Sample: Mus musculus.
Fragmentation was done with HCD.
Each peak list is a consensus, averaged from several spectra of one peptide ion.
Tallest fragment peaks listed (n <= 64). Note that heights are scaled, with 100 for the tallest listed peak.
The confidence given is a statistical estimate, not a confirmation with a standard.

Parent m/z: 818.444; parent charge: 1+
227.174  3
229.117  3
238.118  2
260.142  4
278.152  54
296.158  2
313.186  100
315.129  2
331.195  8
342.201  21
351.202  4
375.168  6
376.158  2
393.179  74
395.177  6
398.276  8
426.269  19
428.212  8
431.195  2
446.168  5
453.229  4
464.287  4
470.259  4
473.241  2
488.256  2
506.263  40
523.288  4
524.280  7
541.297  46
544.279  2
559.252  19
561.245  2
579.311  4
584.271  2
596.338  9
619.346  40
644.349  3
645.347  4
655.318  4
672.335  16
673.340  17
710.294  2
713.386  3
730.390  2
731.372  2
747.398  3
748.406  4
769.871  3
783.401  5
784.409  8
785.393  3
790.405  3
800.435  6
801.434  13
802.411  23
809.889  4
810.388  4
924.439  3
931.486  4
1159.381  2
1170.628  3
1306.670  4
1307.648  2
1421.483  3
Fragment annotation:
  278.152 y2
  393.179 y3
  506.263 y4
  619.346 y5
  747.398 y6
  313.186 b3
  426.269 b4
  541.297 b5
  672.335 b6
  260.142 y2-H2O
  375.168 y3-H2O
  488.256 y4-H2O
  523.288 b5-H2O
  398.276 a4
  644.349 a6
  800.435 parent-H2O
  227.174 int. LI
  229.117 int. ID
  342.201 int. LID
  470.259 int. QLID
  473.241 int. LIDM
Candidate: AQLIDMK
Chance of being right: 99%
Theoretical neutral mass: 817.4368 Da | Backbone bonds with an ion: 6 of 6 | Protein: Fibrinogen alpha chain (Fga, E9PV24) | Protein's organism: Mus musculus | Residues whose order the peaks leave open: none